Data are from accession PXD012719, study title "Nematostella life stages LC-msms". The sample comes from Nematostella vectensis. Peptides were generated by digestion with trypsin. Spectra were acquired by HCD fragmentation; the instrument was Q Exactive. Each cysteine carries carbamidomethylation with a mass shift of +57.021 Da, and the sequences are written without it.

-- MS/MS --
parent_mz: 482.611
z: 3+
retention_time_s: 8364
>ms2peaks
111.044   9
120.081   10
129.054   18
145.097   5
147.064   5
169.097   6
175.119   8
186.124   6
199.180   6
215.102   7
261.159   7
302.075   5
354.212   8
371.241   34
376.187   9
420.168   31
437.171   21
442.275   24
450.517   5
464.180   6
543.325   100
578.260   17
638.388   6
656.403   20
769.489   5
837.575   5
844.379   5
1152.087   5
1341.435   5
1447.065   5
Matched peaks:
mz,ion
175.119,y1 +R
371.241,y3 +PV
186.124,y3 2+
442.275,y4 +A
543.325,y5 +T
656.403,y6 +I
769.489,y7 +L
215.102,b2 +VD
354.212,y3-NH3
169.097,int(AP)
261.159,int(LF)
376.187,int(DLF)
120.081,immonium F
Ranked matches: {"VDLFMALITAPVR": 0.99}
Mods: none
Elemental formula: C67H112N16O17S
Matched intensity: 60%
Bond coverage: 7 of 12
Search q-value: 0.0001
From protein: Hexosyltransferase (NEMVEDRAFT_v1g243504, A7S848)
Residues: 75-87
Residues whose order the peaks leave open: V1-D2, L3-A6, P11-V12